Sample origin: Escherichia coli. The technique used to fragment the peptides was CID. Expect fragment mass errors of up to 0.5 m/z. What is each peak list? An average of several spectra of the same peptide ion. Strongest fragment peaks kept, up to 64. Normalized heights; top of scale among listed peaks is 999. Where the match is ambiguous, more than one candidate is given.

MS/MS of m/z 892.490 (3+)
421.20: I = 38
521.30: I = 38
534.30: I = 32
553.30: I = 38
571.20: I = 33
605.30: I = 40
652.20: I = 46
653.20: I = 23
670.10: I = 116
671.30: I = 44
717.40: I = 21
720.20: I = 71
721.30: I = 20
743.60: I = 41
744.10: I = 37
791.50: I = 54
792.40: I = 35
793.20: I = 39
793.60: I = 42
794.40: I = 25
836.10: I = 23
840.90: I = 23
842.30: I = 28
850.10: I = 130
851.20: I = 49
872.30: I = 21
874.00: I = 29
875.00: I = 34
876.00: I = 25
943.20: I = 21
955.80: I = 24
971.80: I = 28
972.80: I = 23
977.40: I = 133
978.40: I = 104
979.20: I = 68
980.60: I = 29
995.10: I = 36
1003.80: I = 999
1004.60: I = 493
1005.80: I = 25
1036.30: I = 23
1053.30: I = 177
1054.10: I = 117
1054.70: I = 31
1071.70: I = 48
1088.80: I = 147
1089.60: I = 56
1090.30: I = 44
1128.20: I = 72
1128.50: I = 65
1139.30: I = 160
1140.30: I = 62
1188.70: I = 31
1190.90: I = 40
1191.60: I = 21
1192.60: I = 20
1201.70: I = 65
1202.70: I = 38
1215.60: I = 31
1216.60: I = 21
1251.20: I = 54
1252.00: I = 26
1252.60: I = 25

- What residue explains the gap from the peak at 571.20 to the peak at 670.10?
  It works out to 98.90, which fits valine (V) (residue mass 99.07).

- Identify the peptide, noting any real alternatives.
  1. LGEVTAVPGRPIPVAQLADADALM[Oxidation]VR (0.99)

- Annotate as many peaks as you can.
  421.20 y3, 534.30 y4, 571.20 b6, 605.30 y5, 652.20 b7-H2O, 653.20 b7-H2O M+1, 670.10 b7, 850.10 b17 2+, 977.40 y9, 1003.80 y19 2+, 1053.30 y20 2+, 1088.80 y21 2+, 1090.30 y10, 1139.30 y22 2+, 1188.70 y23 2+

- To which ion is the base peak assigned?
  The annotation at m/z 1003.80 is y19 2+, which stands for the last 19 residues (PGRPIPVAQLADADALMVR), charge 2+.

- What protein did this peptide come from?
  Erythronate-4-phosphate dehydrogenase (pdxB, P05459), residues 19 to 44.

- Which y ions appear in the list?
  y3, y4, y5, y9, y10, y19, y20, y21, y22 and y23.